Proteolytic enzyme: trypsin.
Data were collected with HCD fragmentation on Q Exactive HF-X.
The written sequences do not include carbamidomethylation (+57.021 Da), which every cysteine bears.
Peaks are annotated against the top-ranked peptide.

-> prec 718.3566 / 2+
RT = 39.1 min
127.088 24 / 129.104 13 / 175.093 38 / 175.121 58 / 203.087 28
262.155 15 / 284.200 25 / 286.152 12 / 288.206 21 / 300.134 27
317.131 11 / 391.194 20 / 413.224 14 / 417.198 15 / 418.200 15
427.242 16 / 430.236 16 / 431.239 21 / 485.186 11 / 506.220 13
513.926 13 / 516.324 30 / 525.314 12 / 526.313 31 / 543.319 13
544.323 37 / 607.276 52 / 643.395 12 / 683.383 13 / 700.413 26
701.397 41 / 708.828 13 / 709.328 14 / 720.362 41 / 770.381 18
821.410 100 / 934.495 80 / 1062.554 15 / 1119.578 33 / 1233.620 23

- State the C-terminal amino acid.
  Arginine, R.

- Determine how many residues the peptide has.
  Residue count: 13.

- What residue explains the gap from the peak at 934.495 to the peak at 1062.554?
  gap=128.059; residue=glutamine (Q); residue mass=128.059

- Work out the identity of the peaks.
  a2 = 175.093, y1 = 175.121, b2 = 203.087, y2 = 262.155, internal NGQ = 300.134, b3 = 317.131, y3 = 391.194, b5-NH3 = 485.186, y5 = 607.276, y6 = 720.362, y7 = 821.410, y8 = 934.495, y9 = 1062.554, y10 = 1119.578, y11 = 1233.620

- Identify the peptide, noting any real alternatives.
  {"AMNGQLTITDESR": 0.99}

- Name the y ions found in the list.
  y1, y2, y3, y5, y6, y7, y8, y9, y10 and y11.